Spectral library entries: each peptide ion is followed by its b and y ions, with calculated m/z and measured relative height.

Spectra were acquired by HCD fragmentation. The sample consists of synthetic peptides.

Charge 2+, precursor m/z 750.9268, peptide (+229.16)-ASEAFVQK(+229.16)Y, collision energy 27
301.207   31 [b1]
388.239   13 [b2]
517.282   40 [b3]
539.339   27 [y2]
588.319   37 [b4]
660.390   100 [b8^2+]
667.398   46 [y3]
735.387   44 [b5]
766.466   33 [y4]
834.456   45 [b6]
913.534   41 [y5]
962.514   26 [b7]
984.572   43 [y6]
1113.614   13 [y7]
1200.646   42 [y8]

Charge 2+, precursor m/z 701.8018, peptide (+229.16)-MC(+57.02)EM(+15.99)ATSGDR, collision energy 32
175.119   100 [y1]
347.167   7 [y3]
361.211   31 [b1]
434.199   11 [y4]
521.241   10 [b2]
535.247   9 [y5]
606.284   13 [y6]
650.284   33 [b3]
753.320   9 [y7]
797.319   7 [b4]
868.356   17 [b5]
882.362   6 [y8]
969.404   15 [b6]
1042.393   19 [y9]
1056.436   5 [b7]
1113.458   5 [b8]
1228.485   49 [b9]

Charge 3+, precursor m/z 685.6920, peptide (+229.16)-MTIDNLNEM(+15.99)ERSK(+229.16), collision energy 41
310.208   15 [y3^2+]
361.211   37 [b1]
374.729   12 [y4^2+]
376.276   33 [y1]
462.258   52 [b2]
463.308   46 [y2]
575.342   33 [b3]
619.409   8 [y3]
690.369   100 [b4]
804.412   83 [b5]
917.496   68 [b6]
1031.539   22 [b7]
1160.582   8 [b8]

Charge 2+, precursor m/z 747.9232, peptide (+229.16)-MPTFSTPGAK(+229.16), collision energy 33
361.211   100 [b1]
376.276   18 [y1]
447.313   3 [y2]
458.263   3 [b2]
504.334   4 [y3]
559.311   6 [b3]
567.821   9 [y9^2+]
601.387   75 [y4]
702.435   12 [y5]
706.380   6 [b4]
789.467   13 [y6]
793.412   8 [b5]
894.459   11 [b6]
936.535   5 [y7]
1037.583   3 [y8]
1048.533   1 [b8]
1119.571   2 [b9]
1134.636   36 [y9]

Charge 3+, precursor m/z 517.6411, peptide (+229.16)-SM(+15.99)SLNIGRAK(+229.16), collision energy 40
302.211   6 [y3^2+]
317.202   27 [b1]
330.721   12 [y4^2+]
376.276   60 [y1]
387.263   11 [y5^2+]
444.285   10 [y6^2+]
447.313   100 [y2]
464.238   7 [b2]
500.827   69 [y7^2+]
544.343   48 [y8^2+]
551.270   22 [b3]
552.805   1 [b8^2+]
603.414   1 [y3]
660.435   11 [y4]
664.354   10 [b4]
773.519   4 [y5]
778.397   16 [b5]
887.562   9 [y6]
1000.646   2 [y7]
1087.678   4 [y8]

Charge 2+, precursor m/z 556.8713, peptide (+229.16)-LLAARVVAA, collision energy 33
161.092   35 [y2]
260.160   10 [y3]
343.254   95 [b1]
359.229   2 [y4]
377.760   92 [b5^2+]
427.295   24 [b6^2+]
456.338   39 [b2]
476.829   70 [b7^2+]
512.347   100 [b8^2+]
515.330   5 [y5]
527.375   32 [b3]
586.367   13 [y6]
598.413   16 [b4]
657.404   35 [y7]
770.488   65 [y8]
952.651   3 [b7]

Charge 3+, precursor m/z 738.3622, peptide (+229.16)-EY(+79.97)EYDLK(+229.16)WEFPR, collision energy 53
175.119   100 [y1]
210.124   6 [y3^2+]
272.172   63 [y2]
359.213   95 [b1]
419.240   46 [y3]
548.283   9 [y4]
602.242   25 [b2]
602.856   3 [y7^2+]
731.285   34 [b3]
734.362   13 [y5]
740.362   3 [b7^2+]
894.348   9 [b4]
1009.375   35 [b5]
1122.459   4 [b6]
1204.704   3 [y7]

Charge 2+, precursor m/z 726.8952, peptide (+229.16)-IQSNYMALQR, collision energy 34
175.119   100 [y1]
343.254   76 [b1]
471.313   28 [b2]
487.299   17 [y4]
558.345   16 [b3]
618.339   15 [y5]
672.388   43 [b4]
781.403   18 [y6]
835.451   55 [b5]
966.492   52 [b6]
982.477   25 [y8]
1037.529   58 [b7]
1110.536   86 [y9]
1150.613   31 [b8]
1278.671   31 [b9]

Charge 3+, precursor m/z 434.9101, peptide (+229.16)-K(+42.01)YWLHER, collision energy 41
175.119   47 [y1]
200.642   4 [b1^2+]
221.114   14 [y3^2+]
304.162   22 [y2]
400.276   100 [b1]
441.220   39 [y3]
554.305   19 [y4]
563.339   38 [b2]
740.384   3 [y5]
749.418   4 [b3]
903.447   1 [y6]

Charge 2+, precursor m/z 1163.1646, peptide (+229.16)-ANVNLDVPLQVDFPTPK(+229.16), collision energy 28
473.328   67 [y2]
514.319   17 [b3]
628.362   17 [b4]
671.429   58 [y4]
741.446   17 [b5]
818.497   75 [y5]
856.473   75 [b6]
933.524   17 [y6]
955.541   100 [b7]
1032.593   8 [y7]
1293.736   8 [b10]
1370.788   50 [y10]
1469.857   17 [y11]
1507.832   25 [b12]